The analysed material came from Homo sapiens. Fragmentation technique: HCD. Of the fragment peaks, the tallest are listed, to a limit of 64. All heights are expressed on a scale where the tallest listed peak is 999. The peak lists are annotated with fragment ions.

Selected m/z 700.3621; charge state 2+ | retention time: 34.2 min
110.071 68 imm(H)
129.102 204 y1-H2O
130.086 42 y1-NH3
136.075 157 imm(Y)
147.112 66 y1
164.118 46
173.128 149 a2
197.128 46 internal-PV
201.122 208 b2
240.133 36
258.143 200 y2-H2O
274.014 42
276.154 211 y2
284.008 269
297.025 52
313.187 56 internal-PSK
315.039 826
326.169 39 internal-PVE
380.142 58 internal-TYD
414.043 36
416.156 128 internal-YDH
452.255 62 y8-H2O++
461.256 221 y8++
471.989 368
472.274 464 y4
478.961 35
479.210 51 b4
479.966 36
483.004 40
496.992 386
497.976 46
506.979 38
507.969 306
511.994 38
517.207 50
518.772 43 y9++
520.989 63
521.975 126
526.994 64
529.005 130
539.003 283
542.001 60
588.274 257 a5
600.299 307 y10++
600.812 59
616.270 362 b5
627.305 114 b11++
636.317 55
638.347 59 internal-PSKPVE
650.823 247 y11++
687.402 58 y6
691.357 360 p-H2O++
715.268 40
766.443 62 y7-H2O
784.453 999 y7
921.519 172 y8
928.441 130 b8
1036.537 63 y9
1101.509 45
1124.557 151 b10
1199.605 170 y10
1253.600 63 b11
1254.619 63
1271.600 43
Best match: VTYDHPSKPVEK
Chance of being right: 99%
Modified residues: none
Chemical formula: C63H98N16O20
Monoisotopic mass: 1398.7143 Da
Error: -3.3 ppm
Backbone bonds with an ion: 9 of 11
Residues whose order the peaks leave open: S7-K8, P9-V10